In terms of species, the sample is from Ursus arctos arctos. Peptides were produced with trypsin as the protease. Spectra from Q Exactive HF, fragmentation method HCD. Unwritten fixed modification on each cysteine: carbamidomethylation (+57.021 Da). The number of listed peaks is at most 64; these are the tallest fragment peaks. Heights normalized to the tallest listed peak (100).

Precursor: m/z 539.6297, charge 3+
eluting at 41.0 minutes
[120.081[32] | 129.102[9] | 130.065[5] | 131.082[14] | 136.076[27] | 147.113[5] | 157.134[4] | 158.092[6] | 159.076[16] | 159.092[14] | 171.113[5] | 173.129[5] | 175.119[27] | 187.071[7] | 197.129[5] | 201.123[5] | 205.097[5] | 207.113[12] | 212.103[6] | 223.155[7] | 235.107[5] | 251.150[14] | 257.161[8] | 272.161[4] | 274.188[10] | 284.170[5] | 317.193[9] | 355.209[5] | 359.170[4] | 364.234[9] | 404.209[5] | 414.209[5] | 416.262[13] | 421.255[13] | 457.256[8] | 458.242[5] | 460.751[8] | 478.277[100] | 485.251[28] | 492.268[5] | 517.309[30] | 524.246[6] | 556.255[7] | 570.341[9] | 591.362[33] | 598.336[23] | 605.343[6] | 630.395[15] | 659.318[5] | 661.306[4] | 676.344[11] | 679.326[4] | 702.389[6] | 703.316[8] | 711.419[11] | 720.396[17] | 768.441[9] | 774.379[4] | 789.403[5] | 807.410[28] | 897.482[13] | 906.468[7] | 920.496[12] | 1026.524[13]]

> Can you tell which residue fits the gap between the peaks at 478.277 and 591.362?
The peaks are 113.085 apart, matching leucine or isoleucine (L/I) with residue mass 113.084.

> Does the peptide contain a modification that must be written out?
No reportable modification.

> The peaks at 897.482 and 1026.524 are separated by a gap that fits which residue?
The observed gap, 129.042, agrees with the residue mass of glutamate (E), 129.043.

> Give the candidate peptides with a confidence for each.
AYLHILGEELGFVR
Chance of being right: 99%

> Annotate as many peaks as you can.
y_1 (175.119) | y_2 (274.188) | y_3 (421.255) | y_4 (478.277) | y_5 (591.362) | y_8 (906.468) | b_2 (235.107) | b_4 (485.251) | b_5 (598.336) | b_6 (711.419) | b_7 (768.441) | b_8 (897.482) | b_9 (1026.524) | y_1-NH3 (158.092) | y_2-NH3 (257.161) | y_6-H2O (702.389) | a_2 (207.113) | a_4 (457.256) | a_5 (570.341) | internal GE-CO (159.076) | internal LG (171.113) | internal GE (187.071) | internal GF (205.097) | internal LH-CO (223.155) | internal LH (251.150) | internal LHI (364.234) | Imm-F (120.081) | Imm-Y (136.076)

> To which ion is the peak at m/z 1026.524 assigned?
mz=1026.524; ion=b_9; description=the first 9 residues (AYLHILGEE), charge 1+

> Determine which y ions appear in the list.
y1, y2, y3, y4, y5 and y8.

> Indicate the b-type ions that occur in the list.
b2, b4, b5, b6, b7, b8 and b9.

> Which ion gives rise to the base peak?
Ion: y_4. m/z: 478.277. Corresponds to the last 4 residues (GFVR), charge 1+.